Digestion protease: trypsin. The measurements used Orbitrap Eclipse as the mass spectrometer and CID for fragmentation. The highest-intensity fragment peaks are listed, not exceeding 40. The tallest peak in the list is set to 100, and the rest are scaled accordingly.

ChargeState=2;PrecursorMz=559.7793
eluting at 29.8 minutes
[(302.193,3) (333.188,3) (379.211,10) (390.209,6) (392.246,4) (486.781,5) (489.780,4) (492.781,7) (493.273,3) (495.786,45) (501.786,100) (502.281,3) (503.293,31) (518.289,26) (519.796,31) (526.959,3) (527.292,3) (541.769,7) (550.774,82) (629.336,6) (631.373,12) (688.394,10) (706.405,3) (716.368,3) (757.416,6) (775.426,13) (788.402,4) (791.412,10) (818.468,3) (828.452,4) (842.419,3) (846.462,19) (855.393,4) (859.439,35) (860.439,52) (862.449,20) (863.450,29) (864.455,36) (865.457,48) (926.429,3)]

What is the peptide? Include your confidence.
#1 (tmtpro)-SGS(ph)LGSAR: very strong, 98%

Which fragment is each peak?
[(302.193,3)[n/a] (333.188,3)[y3] (379.211,10)[n/a] (390.209,6)[y4] (392.246,4)[b1] (486.781,5)[n/a] (489.780,4)[n/a] (492.781,7)[n/a] (493.273,3)[n/a] (495.786,45)[n/a] (501.786,100)[n/a] (502.281,3)[n/a] (503.293,31)[y5] (518.289,26)[b3-98] (519.796,31)[n/a] (526.959,3)[n/a] (527.292,3)[n/a] (541.769,7)[n/a] (550.774,82)[parent-18^2+] (629.336,6)[y7-98] (631.373,12)[b4-98] (688.394,10)[b5-98] (706.405,3)[n/a] (716.368,3)[n/a] (757.416,6)[n/a] (775.426,13)[b6-98] (788.402,4)[n/a] (791.412,10)[n/a] (818.468,3)[n/a] (828.452,4)[n/a] (842.419,3)[n/a] (846.462,19)[b7-98] (855.393,4)[b6-18] (859.439,35)[n/a] (860.439,52)[n/a] (862.449,20)[n/a] (863.450,29)[n/a] (864.455,36)[n/a] (865.457,48)[n/a] (926.429,3)[b7-18]]

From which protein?
DENN domain-containing protein 4B (Dennd4b, Q3U1Y4), residues 959 to 966.

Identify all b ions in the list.
b1.

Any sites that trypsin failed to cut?
Zero missed sites.

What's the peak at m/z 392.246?
The peak at m/z 392.246 is b1: the first residue (S), charge 1+.